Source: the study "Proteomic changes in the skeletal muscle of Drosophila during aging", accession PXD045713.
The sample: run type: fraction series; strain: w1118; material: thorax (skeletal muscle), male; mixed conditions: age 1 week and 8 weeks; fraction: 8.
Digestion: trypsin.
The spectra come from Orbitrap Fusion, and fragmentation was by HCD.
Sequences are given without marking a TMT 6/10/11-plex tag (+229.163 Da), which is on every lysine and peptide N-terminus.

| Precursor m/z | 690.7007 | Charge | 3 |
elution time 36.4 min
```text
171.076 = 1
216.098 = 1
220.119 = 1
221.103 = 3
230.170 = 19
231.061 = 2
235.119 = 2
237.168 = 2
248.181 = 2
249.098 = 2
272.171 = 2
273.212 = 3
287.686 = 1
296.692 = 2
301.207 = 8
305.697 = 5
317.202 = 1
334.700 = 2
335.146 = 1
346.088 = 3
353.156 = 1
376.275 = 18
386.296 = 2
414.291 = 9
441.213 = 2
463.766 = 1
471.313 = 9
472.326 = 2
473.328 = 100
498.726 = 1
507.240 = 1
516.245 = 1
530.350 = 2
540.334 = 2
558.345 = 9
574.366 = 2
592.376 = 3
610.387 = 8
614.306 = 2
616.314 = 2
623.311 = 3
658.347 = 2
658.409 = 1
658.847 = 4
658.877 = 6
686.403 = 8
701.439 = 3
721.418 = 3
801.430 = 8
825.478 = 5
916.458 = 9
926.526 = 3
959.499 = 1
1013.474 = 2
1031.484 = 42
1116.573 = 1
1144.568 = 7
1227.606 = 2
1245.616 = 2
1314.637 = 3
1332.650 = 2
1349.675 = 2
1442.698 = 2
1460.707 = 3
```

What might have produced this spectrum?
ALGSQDDDLTSQHPK [near certain, 99%]

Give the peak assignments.
376.275 y1 | 473.328 y2 | 237.168 y2++ | 610.387 y3 | 305.697 y3++ | 825.478 y5 | 926.526 y6 | 463.766 y6++ | 301.207 b1 | 414.291 b2 | 471.313 b3 | 558.345 b4 | 686.403 b5 | 801.430 b6 | 916.458 b7 | 1031.484 b8 | 1144.568 b9 | 1245.616 b10 | 1332.650 b11 | 1460.707 b12 | 592.376 y3-H2O | 721.418 y4-NH3 | 540.334 b4-H2O | 1013.474 b8-H2O | 1227.606 b10-H2O | 1314.637 b11-H2O | 1442.698 b12-H2O | 273.212 a1 | 386.296 a2 | 530.350 a4 | 658.409 a5 | 1116.573 a9 | 216.098 int SQ | 231.061 int DD | 235.119 int HP | 335.146 int SQH-H2O | 346.088 int DDD | 353.156 int SQH | 230.170 intact tag

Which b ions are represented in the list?
b1, b2, b3, b4, b5, b6, b7, b8, b9, b10, b11 and b12.

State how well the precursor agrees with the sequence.
We calculate m/z 690.7004, so the error is +0.4 ppm.